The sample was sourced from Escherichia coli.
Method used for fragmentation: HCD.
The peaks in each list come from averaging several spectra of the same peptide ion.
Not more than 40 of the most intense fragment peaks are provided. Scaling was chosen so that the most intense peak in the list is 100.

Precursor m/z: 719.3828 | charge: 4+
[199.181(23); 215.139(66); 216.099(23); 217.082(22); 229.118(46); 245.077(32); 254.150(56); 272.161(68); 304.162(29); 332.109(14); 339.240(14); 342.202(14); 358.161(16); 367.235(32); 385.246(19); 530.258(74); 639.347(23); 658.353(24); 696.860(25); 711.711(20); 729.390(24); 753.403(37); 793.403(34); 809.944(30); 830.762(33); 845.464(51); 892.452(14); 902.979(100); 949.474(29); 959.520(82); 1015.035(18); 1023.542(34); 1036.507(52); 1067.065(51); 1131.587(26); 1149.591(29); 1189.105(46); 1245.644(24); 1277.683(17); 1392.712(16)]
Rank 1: AVTLLDESQLDALLDKLSGYAKPEER [very strong]
Mods: none
Calculated monoisotopic mass: 2873.5022 Da
Explained intensity: 95%
Protein match: DNA helicase IV (helD, P15038)
Residues: 537-562
Taxon: Escherichia coli
Stretches of unproven order: A1-T3, P23-E24, E25-R26
Marked peaks: 215.139: int(TL) | 216.099: int(SQ) | 217.082: int(ES) | 229.118: int(LD) | 245.077: int(DE) | 254.150: b3-18 | 272.161: b3 | 304.162: y2 | 332.109: int(DES) | 342.202: int(LLD) | 358.161: int(LDE) | 367.235: b4-18 | 385.246: b4 | 530.258: y4 | 639.347: y11^2 | 658.353: y5 | 696.860: y12^2 | 711.711: y19^3 | 729.390: y6 | 753.403: y13^2 | 809.944: y14^2 | 830.762: y22^3 | 845.464: y15^2 | 892.452: y7 | 902.979: y16^2 | 949.474: y8 | 959.520: y17^2 | 1015.035: y18-17^2 | 1023.542: y18^2 | 1036.507: y9 | 1067.065: y19^2 | 1131.587: y20^2 | 1149.591: y10 | 1189.105: y21^2 | 1245.644: y22^2 | 1277.683: y11 | 1392.712: y12